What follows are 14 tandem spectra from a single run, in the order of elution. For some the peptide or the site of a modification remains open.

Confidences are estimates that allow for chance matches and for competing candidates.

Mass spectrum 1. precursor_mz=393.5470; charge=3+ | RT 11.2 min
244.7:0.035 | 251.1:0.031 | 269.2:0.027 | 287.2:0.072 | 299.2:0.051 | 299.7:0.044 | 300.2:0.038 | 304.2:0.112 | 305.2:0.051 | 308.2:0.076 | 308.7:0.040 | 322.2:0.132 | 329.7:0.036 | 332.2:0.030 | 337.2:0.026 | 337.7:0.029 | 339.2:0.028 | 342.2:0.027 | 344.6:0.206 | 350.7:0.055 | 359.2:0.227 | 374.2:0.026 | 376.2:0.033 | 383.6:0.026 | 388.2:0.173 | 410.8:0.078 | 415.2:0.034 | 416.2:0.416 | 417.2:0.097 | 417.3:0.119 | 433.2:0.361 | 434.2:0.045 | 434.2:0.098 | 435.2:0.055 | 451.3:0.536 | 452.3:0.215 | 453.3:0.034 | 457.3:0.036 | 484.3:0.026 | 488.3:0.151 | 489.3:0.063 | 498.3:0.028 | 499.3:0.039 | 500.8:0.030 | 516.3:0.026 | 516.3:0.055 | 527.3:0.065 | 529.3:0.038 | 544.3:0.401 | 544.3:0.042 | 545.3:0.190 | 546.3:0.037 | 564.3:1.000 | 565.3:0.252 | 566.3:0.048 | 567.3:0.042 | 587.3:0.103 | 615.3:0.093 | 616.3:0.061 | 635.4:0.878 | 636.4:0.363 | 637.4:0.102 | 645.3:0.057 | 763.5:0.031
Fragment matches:
304.2  y2-H2O
308.2  b6²⁺
322.2  y2
342.2  b3-NH3
359.2  b3
410.8  y7²⁺
416.2  b4
417.2  b4+i
433.2  y3-H2O
451.3  y3
452.3  y3+i
544.3  b5
564.3  y4
565.3  y4+i
615.3  b6
635.4  y5
636.4  y5+i
763.5  y6
Call: SRDGKALERF
Conf.: 0.99

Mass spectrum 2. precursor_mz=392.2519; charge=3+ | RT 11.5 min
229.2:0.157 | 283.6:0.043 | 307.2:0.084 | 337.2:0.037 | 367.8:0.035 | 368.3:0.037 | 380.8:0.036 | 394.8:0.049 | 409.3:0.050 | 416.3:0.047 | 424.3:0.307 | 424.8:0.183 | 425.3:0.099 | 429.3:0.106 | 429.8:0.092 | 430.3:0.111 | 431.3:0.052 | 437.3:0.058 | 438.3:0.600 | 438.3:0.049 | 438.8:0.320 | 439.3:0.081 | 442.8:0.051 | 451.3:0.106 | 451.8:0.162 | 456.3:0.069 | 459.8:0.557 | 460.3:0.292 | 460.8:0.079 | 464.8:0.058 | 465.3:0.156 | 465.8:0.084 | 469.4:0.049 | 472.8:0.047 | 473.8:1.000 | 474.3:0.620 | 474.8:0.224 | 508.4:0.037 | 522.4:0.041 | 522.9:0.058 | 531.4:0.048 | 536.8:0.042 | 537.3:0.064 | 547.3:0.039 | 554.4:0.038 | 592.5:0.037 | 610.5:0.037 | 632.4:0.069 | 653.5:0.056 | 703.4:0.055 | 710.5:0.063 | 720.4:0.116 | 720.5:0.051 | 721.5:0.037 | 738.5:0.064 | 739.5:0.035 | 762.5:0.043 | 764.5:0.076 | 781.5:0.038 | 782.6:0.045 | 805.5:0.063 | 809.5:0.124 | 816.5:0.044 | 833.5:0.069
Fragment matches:
229.2  y2
429.3  b7-H2O²⁺
437.3  y4
438.3  b7²⁺
473.8  b8²⁺
531.4  y9²⁺
610.5  b5
720.4  b6-H2O
738.5  b6
739.5  b6+i
Call: LIRKVQHAPL
Conf.: 0.99

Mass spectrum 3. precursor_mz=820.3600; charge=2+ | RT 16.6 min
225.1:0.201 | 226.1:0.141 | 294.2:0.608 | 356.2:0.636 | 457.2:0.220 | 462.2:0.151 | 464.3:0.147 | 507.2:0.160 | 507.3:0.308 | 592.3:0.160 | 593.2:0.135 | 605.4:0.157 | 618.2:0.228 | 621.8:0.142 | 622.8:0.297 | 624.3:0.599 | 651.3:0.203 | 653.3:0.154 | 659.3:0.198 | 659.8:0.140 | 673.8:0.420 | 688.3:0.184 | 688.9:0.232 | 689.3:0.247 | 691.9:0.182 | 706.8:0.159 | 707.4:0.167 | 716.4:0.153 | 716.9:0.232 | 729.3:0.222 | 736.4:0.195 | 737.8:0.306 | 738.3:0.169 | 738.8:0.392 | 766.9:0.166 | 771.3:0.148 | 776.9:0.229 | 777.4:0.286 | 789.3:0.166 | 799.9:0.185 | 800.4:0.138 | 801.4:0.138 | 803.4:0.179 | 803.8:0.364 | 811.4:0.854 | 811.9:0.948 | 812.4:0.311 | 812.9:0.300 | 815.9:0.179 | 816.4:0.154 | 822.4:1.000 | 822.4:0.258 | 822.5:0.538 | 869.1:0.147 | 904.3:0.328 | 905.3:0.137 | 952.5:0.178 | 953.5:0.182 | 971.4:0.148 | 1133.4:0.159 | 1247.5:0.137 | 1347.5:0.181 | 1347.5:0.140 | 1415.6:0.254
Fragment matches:
225.1  b2
294.2  y2
356.2  b3
457.2  b4
507.3  y4
592.3  y10²⁺
624.3  b11²⁺
673.8  b12²⁺
688.3  b6
736.4  y6
737.8  b13²⁺
771.3  b7-H2O
776.9  y13²⁺
789.3  b7
811.4  parent-H2O²⁺
904.3  b8
905.3  b8+i
952.5  y8
1133.4  b10
1247.5  b11
1415.6  y12
Call: SHMTC(cam)ATDTQNVKF
Conf.: 0.99

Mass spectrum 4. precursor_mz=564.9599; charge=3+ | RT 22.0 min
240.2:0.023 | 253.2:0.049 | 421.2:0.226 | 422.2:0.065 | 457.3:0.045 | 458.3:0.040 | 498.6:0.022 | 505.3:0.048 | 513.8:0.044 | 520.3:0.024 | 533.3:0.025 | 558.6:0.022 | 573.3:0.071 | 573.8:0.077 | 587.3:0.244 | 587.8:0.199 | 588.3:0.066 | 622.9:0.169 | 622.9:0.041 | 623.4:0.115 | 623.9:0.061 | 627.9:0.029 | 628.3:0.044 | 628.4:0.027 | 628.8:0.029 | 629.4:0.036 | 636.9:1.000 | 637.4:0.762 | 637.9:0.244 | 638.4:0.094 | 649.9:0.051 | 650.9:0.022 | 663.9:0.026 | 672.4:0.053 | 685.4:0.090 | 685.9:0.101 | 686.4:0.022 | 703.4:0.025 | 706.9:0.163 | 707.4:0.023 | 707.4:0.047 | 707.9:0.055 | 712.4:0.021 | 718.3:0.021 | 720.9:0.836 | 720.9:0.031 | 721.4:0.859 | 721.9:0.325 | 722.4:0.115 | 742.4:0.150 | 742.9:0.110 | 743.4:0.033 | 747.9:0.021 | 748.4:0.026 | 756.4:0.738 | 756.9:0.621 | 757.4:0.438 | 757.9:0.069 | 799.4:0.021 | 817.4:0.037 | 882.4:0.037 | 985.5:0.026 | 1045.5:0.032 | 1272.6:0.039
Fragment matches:
253.2  y2
421.2  y4
422.2  y4+i
513.8  b9²⁺
520.3  y5
587.3  b10²⁺
636.9  b11²⁺
685.4  b6 or b12²⁺
720.9  b13²⁺
756.4  b14²⁺
1272.6  b11
Call: KVEVNDRQGFVPAAY
Conf.: 0.90

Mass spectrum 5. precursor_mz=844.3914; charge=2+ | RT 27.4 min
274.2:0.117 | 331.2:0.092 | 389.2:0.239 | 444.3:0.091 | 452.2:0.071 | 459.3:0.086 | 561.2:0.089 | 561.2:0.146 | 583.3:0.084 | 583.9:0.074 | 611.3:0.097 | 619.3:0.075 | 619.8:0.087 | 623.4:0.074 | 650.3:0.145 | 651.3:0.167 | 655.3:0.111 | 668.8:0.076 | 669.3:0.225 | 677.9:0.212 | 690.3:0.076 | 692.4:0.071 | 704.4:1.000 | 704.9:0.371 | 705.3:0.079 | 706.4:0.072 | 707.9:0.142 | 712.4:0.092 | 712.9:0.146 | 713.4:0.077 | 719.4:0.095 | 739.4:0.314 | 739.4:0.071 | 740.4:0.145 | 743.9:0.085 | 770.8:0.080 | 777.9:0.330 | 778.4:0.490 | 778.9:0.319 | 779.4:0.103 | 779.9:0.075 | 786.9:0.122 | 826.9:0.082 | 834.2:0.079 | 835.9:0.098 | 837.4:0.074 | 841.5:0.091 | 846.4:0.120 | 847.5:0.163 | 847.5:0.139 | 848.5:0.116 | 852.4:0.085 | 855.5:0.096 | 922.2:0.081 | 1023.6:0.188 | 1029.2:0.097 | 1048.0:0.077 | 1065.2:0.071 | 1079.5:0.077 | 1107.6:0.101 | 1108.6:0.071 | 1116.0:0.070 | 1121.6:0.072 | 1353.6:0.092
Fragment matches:
274.2  b3
389.2  b4
561.2  b6
611.3  y5
619.3  b11²⁺
650.3  y11²⁺
668.8  b12²⁺
690.3  b7-H2O
704.4  b13²⁺
707.9  y12²⁺
739.4  y6
777.9  b14²⁺
852.4  y7
Call: MAADGDFKIKC(cam)VAFD
Conf.: 0.99

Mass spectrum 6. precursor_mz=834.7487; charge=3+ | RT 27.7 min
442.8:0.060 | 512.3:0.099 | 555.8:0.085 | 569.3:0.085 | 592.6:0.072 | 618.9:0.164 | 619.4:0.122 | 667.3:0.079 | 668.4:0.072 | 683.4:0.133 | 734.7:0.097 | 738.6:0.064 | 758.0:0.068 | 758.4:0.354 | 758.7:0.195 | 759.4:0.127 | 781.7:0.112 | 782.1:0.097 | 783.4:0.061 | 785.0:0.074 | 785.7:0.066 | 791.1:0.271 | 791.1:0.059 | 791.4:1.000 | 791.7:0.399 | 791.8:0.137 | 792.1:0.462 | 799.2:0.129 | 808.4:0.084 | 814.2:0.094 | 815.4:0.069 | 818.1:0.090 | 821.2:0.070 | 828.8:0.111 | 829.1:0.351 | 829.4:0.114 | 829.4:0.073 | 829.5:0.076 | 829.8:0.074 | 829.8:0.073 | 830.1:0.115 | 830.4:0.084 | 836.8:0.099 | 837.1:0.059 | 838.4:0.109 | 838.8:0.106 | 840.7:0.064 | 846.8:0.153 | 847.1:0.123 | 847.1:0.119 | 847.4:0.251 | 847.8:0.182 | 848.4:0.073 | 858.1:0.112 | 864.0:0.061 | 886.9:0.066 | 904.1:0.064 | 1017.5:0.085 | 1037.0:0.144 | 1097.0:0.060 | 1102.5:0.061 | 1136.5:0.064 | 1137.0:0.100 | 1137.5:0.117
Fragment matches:
512.3  b9²⁺
569.3  b10²⁺ or y10²⁺
618.9  b11²⁺
683.4  y12²⁺ or b12²⁺
758.4  b20³⁺
791.4  b21³⁺
814.2  y14²⁺ or b14²⁺
829.1  parent-H2O³⁺
1037.0  b18²⁺
1137.0  b20²⁺
1137.5  y10 or b10
Call: RILNNGHAFNVEFDDSQDKAVL
Conf.: 0.90

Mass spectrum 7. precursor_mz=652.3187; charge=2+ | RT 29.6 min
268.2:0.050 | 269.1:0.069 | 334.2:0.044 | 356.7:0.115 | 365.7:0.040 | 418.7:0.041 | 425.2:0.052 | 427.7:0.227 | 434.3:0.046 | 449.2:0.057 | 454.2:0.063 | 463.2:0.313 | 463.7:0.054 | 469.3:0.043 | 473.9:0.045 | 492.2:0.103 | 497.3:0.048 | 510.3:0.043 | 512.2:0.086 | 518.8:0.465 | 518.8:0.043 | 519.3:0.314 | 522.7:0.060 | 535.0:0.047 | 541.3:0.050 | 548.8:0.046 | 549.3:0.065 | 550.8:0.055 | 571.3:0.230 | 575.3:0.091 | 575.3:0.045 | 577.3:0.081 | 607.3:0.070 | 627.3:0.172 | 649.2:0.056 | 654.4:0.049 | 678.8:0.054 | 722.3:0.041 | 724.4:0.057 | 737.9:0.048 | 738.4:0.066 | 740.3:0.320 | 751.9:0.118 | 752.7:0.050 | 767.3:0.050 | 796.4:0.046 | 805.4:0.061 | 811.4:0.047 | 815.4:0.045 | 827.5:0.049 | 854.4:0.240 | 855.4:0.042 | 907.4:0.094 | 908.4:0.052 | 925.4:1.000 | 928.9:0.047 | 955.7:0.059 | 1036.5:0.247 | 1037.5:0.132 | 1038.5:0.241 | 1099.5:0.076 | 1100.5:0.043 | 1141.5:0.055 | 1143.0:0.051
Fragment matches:
268.2  b3
334.2  y2
518.8  y8²⁺
575.3  y9²⁺
577.3  y4
724.4  y5
811.4  y6
1036.5  y8
1037.5  y8+i
1099.5  b10
1100.5  b10+i
Call: GPLPQSFDKEW
Conf.: 0.90

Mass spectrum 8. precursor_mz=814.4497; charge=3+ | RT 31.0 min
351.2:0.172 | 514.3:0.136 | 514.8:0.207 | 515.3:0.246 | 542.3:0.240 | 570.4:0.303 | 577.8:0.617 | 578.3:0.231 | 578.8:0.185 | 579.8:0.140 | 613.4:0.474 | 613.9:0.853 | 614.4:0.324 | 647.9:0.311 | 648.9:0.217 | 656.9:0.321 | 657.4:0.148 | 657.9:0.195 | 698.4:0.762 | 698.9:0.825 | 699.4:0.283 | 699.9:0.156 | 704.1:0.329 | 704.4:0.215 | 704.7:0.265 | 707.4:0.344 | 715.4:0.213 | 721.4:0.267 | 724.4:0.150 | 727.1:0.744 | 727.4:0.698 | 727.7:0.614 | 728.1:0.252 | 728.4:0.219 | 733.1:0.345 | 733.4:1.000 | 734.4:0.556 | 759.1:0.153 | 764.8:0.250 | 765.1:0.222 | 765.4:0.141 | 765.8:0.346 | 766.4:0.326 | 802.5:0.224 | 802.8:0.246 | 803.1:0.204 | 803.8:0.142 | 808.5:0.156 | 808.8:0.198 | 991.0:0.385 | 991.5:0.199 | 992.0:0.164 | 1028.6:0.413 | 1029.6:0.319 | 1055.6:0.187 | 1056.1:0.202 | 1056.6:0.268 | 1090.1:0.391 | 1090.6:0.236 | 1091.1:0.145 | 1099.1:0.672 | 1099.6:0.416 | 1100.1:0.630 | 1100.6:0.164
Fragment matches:
514.8  y9²⁺
542.3  b10²⁺ or a5
570.4  b5
577.8  b11²⁺
613.4  b12²⁺
656.9  b13²⁺
707.4  b14²⁺
715.4  b6-H2O
733.4  b6
734.4  b6+i
802.5  a7
808.8  parent-H2O³⁺
991.0  b19²⁺
1028.6  y9
1029.6  y9+i
1056.1  b20²⁺
1099.1  b21²⁺
Call: SRVQVYPPVGAASTPTKLQESLL
Conf.: 0.99

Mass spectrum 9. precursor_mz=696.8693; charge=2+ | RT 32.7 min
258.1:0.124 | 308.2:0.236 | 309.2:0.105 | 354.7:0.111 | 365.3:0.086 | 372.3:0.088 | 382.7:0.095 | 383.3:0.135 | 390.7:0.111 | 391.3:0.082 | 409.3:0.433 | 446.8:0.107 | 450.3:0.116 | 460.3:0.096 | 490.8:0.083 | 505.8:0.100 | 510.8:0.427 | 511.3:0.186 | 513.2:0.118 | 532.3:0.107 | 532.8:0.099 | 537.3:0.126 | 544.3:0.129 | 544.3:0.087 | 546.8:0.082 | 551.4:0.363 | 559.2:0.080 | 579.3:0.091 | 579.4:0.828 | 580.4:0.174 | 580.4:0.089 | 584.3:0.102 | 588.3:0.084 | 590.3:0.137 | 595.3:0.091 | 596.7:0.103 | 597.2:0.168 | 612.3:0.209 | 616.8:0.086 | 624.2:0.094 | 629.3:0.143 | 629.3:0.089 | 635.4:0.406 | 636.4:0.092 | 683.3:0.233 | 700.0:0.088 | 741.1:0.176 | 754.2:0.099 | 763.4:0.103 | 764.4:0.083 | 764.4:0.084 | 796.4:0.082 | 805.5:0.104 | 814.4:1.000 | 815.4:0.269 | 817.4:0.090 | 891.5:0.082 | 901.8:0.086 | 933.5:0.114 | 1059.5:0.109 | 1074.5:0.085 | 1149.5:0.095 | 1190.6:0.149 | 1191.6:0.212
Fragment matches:
365.3  b4
450.3  a5
460.3  y4 or b5-H2O
579.4  b6
580.4  b6+i
588.3  y5
796.4  y7-H2O
805.5  b8
814.4  y7
815.4  y7+i
933.5  b9
1190.6  b11
Call: GLPPLTPEQQEAL
Conf.: 0.90

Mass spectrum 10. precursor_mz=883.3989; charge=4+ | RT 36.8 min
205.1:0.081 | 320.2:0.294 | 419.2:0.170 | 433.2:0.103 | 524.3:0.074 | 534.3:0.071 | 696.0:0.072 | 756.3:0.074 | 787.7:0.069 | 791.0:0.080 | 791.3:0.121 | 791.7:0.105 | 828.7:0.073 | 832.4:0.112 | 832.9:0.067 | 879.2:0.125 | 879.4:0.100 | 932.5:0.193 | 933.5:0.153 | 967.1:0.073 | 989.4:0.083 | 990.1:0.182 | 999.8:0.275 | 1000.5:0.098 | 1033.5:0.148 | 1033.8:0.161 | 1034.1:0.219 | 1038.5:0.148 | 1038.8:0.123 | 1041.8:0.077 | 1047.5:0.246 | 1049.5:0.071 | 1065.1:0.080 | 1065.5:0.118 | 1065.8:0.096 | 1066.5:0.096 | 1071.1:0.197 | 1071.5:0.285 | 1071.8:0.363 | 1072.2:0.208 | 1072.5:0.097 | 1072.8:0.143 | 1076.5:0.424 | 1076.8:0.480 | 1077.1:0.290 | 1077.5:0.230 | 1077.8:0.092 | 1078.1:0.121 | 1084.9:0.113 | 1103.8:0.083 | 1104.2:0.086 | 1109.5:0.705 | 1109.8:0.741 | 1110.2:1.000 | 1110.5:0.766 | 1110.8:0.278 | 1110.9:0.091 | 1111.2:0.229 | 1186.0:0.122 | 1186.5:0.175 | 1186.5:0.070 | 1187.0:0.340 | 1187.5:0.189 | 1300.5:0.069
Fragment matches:
205.1  y1 or b2
320.2  y2
419.2  b4
433.2  y3
524.3  y9²⁺
534.3  y4
791.3  b22³⁺
932.5  y8
967.1  b27³⁺
989.4  y27³⁺
1033.8  b29³⁺
1038.5  y28³⁺
1047.5  y9
1071.5  b30³⁺
1076.8  y29³⁺
1109.5  y30³⁺ or b31³⁺
1186.5  b22²⁺
1300.5  b24²⁺
Call: GFVDFNSEEDAKAAKEAMEDGEIDGNKVTLDW
Conf.: 0.90

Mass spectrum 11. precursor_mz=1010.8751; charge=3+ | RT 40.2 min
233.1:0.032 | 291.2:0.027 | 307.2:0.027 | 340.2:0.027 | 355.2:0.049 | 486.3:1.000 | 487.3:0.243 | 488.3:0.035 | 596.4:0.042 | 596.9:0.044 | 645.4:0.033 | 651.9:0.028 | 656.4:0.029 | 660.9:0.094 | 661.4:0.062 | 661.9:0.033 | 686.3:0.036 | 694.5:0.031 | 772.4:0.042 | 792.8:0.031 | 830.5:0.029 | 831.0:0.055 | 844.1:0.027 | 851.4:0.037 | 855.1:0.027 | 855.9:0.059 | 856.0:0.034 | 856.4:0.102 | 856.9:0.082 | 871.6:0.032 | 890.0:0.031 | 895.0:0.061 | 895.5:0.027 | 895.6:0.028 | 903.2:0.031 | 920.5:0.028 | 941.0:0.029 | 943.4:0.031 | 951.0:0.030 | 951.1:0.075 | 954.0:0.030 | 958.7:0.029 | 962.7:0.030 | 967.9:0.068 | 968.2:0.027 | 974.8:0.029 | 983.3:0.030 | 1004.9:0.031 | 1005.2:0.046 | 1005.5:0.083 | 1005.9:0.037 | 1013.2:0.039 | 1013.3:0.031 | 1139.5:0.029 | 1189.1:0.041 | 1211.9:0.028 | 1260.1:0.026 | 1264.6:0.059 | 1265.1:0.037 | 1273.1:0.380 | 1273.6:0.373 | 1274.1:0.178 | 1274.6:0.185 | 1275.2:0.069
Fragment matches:
486.3  y4
487.3  y4+i
656.4  y6
660.9  b12²⁺
830.5  b15²⁺
855.9  y15²⁺
920.5  y16²⁺
951.1  b17²⁺
1273.1  b23²⁺
Call: LLTTTPRPVIVEPLEQLDDEDGLPEKL
Conf.: 0.60
Runners-up: something unlisted (0.40)

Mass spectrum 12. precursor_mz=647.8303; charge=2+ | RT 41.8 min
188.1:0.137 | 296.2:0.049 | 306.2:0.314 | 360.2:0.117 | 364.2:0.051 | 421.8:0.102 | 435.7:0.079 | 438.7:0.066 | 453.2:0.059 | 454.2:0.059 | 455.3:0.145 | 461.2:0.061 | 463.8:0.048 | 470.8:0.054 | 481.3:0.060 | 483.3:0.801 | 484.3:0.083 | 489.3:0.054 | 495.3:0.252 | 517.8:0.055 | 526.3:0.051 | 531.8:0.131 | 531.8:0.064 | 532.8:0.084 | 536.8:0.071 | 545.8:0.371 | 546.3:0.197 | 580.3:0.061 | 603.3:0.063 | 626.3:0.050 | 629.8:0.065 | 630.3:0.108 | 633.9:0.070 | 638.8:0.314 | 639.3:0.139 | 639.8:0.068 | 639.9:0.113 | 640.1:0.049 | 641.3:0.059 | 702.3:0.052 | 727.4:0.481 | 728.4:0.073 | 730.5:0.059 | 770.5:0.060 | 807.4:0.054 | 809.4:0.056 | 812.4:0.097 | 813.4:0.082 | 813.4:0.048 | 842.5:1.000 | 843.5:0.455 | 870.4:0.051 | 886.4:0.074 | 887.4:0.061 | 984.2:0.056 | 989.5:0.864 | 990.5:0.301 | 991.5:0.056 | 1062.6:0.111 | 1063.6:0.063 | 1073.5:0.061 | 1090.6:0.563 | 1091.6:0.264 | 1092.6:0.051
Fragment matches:
188.1  y1-NH3
306.2  y2
421.8  b7²⁺
453.2  y3
455.3  a4
483.3  b4
484.3  b4+i
495.3  b8²⁺
545.8  b9²⁺
580.3  b5
638.8  parent-H2O²⁺
727.4  b6
728.4  b6+i
812.4  y6
842.5  b7
843.5  b7+i
989.5  b8
990.5  b8+i
1062.6  a9
1073.5  b9-NH3
1090.6  b9
1091.6  b9+i
Call: VRNLPFDFTW
Conf.: 0.99

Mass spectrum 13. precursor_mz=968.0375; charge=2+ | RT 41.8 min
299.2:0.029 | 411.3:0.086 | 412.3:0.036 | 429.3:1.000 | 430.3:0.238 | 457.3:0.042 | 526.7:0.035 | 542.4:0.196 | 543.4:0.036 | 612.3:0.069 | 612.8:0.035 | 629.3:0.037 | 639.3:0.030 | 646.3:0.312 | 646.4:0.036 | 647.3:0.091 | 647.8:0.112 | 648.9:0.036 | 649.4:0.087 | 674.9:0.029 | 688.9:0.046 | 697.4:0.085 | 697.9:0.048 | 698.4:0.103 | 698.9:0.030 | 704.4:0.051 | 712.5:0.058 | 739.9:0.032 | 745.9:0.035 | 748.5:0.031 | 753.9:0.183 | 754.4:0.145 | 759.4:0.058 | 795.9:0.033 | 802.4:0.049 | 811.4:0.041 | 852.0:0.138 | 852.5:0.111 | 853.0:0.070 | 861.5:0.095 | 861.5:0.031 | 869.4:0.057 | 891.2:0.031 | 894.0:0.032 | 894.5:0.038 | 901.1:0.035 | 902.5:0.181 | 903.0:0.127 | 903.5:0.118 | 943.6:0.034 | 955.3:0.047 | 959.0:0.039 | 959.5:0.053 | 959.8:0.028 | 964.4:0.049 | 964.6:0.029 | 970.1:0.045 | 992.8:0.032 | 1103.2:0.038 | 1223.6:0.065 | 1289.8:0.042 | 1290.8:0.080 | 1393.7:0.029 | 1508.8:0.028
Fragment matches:
411.3  y4-H2O
429.3  y4
542.4  y5
543.4  y5+i
629.3  b7-NH3
646.3  b7
647.8  b15²⁺
697.4  b16²⁺
712.5  y7
753.9  b17²⁺
852.0  b19²⁺
869.4  a10
902.5  b20²⁺
959.0  parent-H2O²⁺
1223.6  b14
1289.8  y14
1393.7  b16
Call: AGKNSGMPPGAAAIAVLPVTL
Conf.: 0.90

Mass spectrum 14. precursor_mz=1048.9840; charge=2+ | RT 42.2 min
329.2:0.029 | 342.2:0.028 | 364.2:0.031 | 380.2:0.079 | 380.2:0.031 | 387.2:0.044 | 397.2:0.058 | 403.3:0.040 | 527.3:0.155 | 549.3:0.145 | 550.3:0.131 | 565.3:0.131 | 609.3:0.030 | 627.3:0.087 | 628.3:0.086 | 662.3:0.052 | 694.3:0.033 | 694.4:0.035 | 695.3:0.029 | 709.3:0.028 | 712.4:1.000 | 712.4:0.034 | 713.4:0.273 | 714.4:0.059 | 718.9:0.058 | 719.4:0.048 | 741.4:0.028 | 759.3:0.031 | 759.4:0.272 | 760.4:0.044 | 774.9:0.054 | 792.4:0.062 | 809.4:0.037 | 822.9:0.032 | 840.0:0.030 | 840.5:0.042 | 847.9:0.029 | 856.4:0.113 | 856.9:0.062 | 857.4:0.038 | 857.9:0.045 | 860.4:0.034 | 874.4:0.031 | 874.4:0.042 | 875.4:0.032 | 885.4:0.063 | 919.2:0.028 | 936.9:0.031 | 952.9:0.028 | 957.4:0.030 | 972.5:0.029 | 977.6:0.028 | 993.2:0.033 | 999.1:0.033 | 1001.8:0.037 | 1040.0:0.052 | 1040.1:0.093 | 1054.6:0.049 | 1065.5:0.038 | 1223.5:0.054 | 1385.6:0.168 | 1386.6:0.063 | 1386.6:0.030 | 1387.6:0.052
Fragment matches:
329.2  y2
397.2  b6
549.3  y4
565.3  b8
662.3  y5
694.4  b9-H2O
712.4  b9
741.4  y6-H2O
759.4  y6
760.4  y6+i
809.4  b10
856.4  y7-H2O
874.4  y7
1040.1  parent-H2O²⁺
1223.5  b14
1385.6  y12
1386.6  y12+i
Call: GGAPGGPAFPGQTQDPLYGYF
Conf.: 0.90

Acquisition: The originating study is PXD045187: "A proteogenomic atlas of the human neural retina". Organism: Homo sapiens. Conditions of this sample: material: neural retina; clinical group: healthy (no visual impairment). Enzymatic digestion was performed using chymotrypsin. Instrument | timsTOF Pro 2. MS2 resolution: low (0.5 m/z tolerance).